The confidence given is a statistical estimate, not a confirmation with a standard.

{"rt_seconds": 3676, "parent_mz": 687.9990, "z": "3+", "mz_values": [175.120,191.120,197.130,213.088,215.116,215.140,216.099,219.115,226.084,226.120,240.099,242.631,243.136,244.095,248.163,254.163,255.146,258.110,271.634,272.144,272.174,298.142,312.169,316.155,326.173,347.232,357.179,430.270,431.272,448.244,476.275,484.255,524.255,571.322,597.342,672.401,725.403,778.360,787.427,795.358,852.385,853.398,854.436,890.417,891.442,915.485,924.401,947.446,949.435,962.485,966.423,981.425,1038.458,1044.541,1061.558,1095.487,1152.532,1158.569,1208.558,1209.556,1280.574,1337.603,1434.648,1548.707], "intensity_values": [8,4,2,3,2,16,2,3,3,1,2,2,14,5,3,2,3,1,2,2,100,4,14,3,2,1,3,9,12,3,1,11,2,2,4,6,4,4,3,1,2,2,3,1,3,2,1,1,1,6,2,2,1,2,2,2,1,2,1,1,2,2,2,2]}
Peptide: LENPQH(+57.02)GNFNEQLPDPR, 0.65
Measured neutral mass: 2060.975 Da
Fragment ions:
ion	m/z
y(1)	175.120
int PD	213.088
a(2)	215.140
int EN-CO	216.099
int EN-H2O	226.084
int PQ	226.120
int EQ-H2O	240.099
y(4) 2+	242.631
b(2)	243.136
int EN	244.095
y(2)-H2O	254.163
y(2)-NH3	255.146
int EQ	258.110
y(2)	272.174
int LPD	326.173
b(3)	357.179
y(4)	484.255
y(5)	597.342
y(6)	725.403
y(14) 2+	853.398
y(7)	854.436
b(8)	947.446
y(16)-NH3 2+	966.423
b(10)	1208.558
b(10) iso1	1209.556
b(11)	1337.603

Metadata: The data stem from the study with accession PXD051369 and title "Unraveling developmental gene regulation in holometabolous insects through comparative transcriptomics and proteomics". The biological source of the sample is Bombyx mori. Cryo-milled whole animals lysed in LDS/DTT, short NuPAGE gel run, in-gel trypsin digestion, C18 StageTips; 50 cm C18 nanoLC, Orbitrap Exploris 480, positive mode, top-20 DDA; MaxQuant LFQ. Protease used: trypsin. The mass spectrometer used was Orbitrap Exploris 480, with HCD as the fragmentation method.